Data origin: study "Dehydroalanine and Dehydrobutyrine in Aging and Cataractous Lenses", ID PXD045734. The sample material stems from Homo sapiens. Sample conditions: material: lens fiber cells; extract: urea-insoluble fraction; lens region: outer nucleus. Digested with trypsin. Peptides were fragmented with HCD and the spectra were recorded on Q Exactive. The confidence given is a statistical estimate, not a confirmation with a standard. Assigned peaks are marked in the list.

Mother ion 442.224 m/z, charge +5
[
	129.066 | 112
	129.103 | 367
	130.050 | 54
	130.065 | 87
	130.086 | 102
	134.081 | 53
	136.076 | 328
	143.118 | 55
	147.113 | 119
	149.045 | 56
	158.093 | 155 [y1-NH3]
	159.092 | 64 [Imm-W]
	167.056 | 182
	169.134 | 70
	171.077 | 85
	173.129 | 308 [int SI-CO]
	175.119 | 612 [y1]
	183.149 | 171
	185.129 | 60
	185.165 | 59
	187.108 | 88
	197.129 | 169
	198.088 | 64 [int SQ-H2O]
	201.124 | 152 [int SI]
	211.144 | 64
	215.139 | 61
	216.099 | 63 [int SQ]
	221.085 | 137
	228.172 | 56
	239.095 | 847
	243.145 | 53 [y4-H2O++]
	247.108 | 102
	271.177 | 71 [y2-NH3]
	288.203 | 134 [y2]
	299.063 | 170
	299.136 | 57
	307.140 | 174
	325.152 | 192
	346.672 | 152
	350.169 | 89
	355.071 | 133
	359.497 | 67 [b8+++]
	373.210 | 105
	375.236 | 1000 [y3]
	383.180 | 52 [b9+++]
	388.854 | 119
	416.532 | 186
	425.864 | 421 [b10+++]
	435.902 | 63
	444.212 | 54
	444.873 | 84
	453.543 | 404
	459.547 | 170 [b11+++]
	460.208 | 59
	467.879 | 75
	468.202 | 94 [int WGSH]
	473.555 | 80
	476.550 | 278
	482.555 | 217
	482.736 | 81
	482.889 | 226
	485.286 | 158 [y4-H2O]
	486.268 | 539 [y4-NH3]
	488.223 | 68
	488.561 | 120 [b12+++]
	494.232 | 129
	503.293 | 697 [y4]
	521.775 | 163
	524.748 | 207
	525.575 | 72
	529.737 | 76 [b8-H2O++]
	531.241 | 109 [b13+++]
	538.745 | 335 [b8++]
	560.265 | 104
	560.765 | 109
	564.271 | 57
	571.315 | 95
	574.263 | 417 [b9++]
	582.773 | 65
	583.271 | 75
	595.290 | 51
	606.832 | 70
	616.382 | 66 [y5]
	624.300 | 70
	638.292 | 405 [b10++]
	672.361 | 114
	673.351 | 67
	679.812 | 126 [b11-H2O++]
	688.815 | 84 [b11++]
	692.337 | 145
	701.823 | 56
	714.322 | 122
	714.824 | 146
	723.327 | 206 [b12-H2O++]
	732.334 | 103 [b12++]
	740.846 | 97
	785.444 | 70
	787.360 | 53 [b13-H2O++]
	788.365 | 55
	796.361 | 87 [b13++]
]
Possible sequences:
#1 HWREWGSHAQTSQIQSIR [99%]
Modified residues: none; Elemental formula: C96H143N33O28; Explained intensity: 45%; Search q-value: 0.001; Protein: Beta-crystallin A3 (CRYBA1, P05813); Residues: 194-211; Taxon: Homo sapiens